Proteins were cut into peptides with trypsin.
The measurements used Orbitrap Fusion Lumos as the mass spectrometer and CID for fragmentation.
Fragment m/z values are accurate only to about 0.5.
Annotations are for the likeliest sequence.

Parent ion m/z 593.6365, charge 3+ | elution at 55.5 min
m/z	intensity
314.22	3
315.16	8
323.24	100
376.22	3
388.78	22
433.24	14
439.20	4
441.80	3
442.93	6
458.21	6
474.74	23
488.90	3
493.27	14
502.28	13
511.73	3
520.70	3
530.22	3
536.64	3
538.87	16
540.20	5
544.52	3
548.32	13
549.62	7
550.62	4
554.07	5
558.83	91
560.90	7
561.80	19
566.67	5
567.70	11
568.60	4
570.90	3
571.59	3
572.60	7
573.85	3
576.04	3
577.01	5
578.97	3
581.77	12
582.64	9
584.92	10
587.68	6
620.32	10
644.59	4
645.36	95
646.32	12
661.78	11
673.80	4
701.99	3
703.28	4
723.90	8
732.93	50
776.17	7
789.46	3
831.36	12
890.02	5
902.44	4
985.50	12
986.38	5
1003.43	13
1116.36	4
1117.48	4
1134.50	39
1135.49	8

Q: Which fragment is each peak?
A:
315.16: b3+
323.24: y4++
376.22: y1+
388.78: y5++
433.24: y2+
439.20: y6++
474.74: y7++
493.27: b9-H2O++
502.28: b9++
538.87: y8++
540.20: b5+
548.32: y3+
558.83: b10-H2O++
567.70: b10++
620.32: y9++
645.36: y4+
646.32: y4+ isotope
673.80: b12++
703.28: b6+
732.93: y11++
789.46: y12++
831.36: b7+
902.44: b8+
985.50: b9-H2O+
986.38: b9-H2O+ isotope
1003.43: b9+
1134.50: b10+
1135.49: b10+ isotope

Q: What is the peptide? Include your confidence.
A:
1. NSLPQYQATMPDGK[+229.1629] (confidence 0.99)